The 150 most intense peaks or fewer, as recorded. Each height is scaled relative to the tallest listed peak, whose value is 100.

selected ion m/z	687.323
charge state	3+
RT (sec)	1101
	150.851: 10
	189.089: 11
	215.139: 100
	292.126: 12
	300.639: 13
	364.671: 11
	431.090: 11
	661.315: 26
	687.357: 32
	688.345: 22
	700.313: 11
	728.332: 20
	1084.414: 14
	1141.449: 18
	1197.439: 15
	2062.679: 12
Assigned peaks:
ion	m/z
y6	661.315
b5++	300.639
b6	728.332
b6++	364.671
b12++	700.313
b5-NH3++	292.126
Putative peptide: KENNNQVETDNLNGDVEK
Estimated confidence: possible, 60%
Observed mass: 2058.947 Da

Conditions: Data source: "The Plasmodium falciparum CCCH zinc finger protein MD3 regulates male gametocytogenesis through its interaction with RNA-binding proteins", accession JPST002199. Experimental condition: organism: Plasmodium falciparum. Protein digestion was performed with trypsin. Fragmentation type: HCD.